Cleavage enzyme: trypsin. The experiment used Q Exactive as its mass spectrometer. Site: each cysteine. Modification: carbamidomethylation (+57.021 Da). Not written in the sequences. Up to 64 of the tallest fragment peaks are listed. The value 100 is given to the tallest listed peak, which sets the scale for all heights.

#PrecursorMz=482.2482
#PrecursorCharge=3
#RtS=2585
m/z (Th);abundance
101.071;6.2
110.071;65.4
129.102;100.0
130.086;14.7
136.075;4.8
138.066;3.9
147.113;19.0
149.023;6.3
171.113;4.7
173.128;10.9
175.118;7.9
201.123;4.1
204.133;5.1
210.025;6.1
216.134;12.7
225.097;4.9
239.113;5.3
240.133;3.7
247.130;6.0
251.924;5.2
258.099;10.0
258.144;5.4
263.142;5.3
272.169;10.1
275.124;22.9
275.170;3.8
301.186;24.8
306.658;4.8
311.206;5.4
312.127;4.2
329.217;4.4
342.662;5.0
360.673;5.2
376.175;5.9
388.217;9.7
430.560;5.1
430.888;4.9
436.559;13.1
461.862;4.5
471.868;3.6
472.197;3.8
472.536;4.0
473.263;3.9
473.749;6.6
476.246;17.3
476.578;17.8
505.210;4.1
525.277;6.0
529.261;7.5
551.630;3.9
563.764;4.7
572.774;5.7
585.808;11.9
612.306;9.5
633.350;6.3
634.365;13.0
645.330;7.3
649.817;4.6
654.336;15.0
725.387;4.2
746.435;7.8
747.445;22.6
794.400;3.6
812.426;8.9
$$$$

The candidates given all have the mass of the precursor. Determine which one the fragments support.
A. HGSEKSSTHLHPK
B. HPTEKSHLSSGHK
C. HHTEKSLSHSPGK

The answer is C, HHTEKSLSHSPGK.

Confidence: almost certain, 99%
Peak identities: 110.07 [immonium H], 129.10 [y1-H2O], 130.09 [y1-NH3], 138.07 [b2^2], 147.11 [y1], 173.13 [int SL-CO], 201.12 [int SL], 204.13 [y2], 216.13 [int KS], 225.10 [int SH], 239.11 [int HT], 240.13 [int EK-H2O], 247.13 [a2], 258.14 [int EK], 263.14 [y5^2], 275.12 [b2], 301.19 [y3], 306.66 [y6^2], 311.21 [int KSL-H2O], 312.13 [int SHS], 329.22 [int KSL], 360.67 [b6^2], 376.18 [b3], 388.22 [y4], 436.56 [y12^3], 476.25 [precursor-H2O^3], 476.58 [precursor-NH3^3], 505.21 [b4], 525.28 [y5], 529.26 [b9^2], 563.76 [b10-H2O^2], 572.77 [b10^2], 585.81 [y11^2], 612.31 [y6], 645.33 [y12-H2O^2], 649.82 [b12^2], 654.34 [y12^2], 725.39 [y7], 812.43 [y8]